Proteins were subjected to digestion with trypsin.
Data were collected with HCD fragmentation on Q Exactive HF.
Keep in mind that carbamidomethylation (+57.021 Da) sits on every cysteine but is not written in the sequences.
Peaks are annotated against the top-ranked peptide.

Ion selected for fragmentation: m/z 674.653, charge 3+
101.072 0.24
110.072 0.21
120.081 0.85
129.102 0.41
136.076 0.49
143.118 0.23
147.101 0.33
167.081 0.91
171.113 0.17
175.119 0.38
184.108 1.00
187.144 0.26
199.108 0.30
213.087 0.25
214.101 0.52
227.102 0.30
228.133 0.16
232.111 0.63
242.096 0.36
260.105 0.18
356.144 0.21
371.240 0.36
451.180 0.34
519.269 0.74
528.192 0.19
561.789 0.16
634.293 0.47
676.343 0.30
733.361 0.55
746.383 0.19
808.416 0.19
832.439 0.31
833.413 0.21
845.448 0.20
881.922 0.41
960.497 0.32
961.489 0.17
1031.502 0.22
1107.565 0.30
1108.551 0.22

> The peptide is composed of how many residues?
The peptide is 17 residues long.

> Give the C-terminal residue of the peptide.
R (arginine).

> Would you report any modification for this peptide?
No, nothing to report.

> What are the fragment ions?
y1	175.119
y4	519.269
y5	634.293
y6	733.361
y7	832.439
y8	960.497
y9	1107.565
y14^2	833.413
y15^2	881.922
b2	260.105
b2-H2O	242.096
a1	101.072
a2	232.111
internal PE-CO	199.108
internal PE	227.102
internal QV	228.133
internal PEE	356.144
internal PEEGD	528.192
F immonium	120.081

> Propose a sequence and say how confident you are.
* QMPEEGDKFQVVDASWR (high)

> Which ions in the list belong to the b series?
b2.

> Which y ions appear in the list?
y1, y4, y5, y6, y7, y8, y9, y14 and y15.